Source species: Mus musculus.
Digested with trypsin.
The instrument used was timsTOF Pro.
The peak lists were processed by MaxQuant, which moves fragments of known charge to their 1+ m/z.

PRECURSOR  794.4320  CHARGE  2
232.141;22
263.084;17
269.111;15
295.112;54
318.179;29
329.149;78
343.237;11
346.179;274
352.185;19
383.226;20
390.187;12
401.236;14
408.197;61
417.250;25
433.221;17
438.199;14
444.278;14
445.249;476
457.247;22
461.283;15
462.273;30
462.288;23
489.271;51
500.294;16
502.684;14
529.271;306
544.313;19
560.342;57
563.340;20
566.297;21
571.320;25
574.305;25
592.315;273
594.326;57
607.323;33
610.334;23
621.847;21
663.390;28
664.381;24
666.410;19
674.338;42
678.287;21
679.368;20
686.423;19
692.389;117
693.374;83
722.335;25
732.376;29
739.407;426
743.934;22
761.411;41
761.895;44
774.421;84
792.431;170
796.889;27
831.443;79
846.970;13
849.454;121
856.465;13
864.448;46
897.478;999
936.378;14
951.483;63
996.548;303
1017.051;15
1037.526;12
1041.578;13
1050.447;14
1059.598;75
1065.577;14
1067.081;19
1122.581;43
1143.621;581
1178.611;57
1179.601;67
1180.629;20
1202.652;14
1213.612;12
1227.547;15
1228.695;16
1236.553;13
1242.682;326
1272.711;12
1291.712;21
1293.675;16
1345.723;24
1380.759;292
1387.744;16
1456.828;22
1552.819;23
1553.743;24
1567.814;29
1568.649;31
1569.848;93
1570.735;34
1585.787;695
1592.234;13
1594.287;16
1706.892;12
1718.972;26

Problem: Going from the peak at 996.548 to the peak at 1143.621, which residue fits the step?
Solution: Observed 147.073, residue mass 147.068, matched to phenylalanine (F).

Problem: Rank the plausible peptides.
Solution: {"MK[hydroxyisobutyryl]VFVTGPLPAEGR": "90%"}

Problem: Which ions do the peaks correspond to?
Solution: y2 = 232.141; y5 = 529.271; y7 = 739.407; y9 = 897.478; y10 = 996.548; y11 = 1143.621; y12 = 1242.682; y12++ = 621.847; y13 = 1456.828; b2 = 346.179; b3 = 445.249; b4 = 592.315; b6 = 792.431; b7 = 849.454; b9 = 1059.598; b2-NH3 = 329.149; b4-H2O = 574.305; b6-H2O = 774.421; b7-H2O = 831.443; b9-H2O = 1041.578; a3 = 417.250; internal-K[hydroxyisobutyryl]VFV = 560.342